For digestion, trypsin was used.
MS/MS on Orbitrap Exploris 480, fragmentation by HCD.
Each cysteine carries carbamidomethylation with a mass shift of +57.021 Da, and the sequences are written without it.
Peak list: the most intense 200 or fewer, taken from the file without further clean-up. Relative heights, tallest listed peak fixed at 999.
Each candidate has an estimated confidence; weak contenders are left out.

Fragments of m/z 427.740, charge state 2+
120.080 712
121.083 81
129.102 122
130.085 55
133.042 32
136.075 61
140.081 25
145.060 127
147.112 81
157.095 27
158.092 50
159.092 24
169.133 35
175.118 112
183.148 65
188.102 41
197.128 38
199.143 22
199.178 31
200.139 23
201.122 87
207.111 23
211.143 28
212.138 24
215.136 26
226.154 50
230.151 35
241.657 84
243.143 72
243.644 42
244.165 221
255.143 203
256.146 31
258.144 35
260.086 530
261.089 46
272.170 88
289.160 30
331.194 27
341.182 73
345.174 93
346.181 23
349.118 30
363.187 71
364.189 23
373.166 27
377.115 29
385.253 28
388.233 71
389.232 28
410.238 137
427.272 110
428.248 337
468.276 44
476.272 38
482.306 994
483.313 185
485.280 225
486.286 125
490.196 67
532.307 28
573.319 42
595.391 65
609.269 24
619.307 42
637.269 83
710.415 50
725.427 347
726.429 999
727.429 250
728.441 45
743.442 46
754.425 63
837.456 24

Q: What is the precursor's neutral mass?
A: (m/z − 1.00728) × 2 = 853.465 Da.

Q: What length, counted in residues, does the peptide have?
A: Residue count: 8.

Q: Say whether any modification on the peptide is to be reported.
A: Nope.

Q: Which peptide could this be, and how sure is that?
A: SGDIPLPR
How sure: almost certain, 99%

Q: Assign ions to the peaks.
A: 145.060 [b2], 158.092 [y1-NH3], 175.118 [y1], 241.657 [y4++], 255.143 [y2-NH3], 256.146 [y2-NH3 13C], 260.086 [b3], 261.089 [b3 13C], 272.170 [y2], 345.174 [a4], 346.181 [a4 13C], 373.166 [b4], 385.253 [y3], 482.306 [y4], 483.313 [y4 13C], 595.391 [y5], 710.415 [y6]

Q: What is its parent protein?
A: CID domain-containing protein (tag-65, G5ED97), residues 21 to 28.

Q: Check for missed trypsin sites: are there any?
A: None were missed.

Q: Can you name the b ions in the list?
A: b2, b3 and b4.